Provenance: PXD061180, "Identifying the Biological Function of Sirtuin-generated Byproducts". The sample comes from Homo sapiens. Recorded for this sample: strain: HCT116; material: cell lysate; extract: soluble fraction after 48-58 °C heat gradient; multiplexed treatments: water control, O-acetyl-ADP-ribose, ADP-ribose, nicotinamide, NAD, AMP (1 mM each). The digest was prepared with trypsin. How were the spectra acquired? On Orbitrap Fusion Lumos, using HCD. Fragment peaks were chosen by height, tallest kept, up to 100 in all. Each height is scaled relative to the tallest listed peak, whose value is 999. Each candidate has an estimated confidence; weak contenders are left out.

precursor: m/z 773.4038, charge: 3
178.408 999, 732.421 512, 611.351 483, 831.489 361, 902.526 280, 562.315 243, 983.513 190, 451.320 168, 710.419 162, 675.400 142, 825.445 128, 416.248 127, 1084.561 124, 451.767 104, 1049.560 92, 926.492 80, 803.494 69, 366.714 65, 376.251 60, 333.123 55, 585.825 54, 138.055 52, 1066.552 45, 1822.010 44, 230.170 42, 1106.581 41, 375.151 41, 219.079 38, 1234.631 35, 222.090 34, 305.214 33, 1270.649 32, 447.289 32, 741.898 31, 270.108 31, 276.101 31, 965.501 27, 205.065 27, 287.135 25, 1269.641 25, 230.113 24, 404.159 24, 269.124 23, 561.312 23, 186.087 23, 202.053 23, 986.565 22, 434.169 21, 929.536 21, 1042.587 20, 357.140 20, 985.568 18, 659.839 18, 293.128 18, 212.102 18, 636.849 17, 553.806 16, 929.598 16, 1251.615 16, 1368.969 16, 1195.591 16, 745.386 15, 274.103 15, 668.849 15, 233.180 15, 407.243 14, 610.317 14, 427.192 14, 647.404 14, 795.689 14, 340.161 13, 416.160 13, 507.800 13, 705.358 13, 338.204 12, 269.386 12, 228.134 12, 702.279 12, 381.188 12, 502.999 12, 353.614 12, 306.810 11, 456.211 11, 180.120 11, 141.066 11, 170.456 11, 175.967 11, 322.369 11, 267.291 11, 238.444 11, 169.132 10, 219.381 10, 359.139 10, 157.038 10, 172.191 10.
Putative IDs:
1. [TMTpro]-AADIGVAM[Oxidation]GQTGTDVC[Carbamidomethyl]K[TMTpro] | confident
Calculated mass: 2317.1903 Da | Error: -0.3 ppm | Bonds covered: 16 of 16 | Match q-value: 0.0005 | Species: Homo sapiens | Neutral mass: 2317.190 Da | Order not fixed by the main ion series: none
Ions assigned: y(1) at 451.32, y(2) at 611.35, y(3) at 710.42, y(4) at 825.45, y(5) at 926.49, y(6) at 983.51, y(7) at 1084.56, y(9) at 1269.64, b(1) at 376.25, b(2) at 447.29, b(3) at 562.32, b(4) at 675.40, b(5) at 732.42, b(6) at 831.49, b(7) at 902.53, b(8) at 1049.56, b(9) at 1106.58, b(10) at 1234.63, y(6)-H2O at 965.50, y(7)-H2O at 1066.55, y(8)-NH3 at 1195.59, b(8)-CH4SO at 985.57, b(9)-CH4SO at 1042.59, a(4) at 647.40, a(6) at 803.49, internal GQ at 186.09, internal M[Oxidation]G at 205.07, internal QT-H2O at 212.10, internal AM[Oxidation] at 219.08, internal GVA at 228.13, internal QT at 230.11, internal GQT-H2O at 269.12, internal GTD at 274.10, internal AM[Oxidation]G at 276.10, internal GQT at 287.14, internal M[Oxidation]GQ at 333.12, internal TGTD at 375.15, internal AM[Oxidation]GQ at 404.16, internal M[Oxidation]GQT at 434.17, cleaved tag at 305.21, b(8)-CH4SO M+1 at 986.57, y(9) M+1 at 1270.65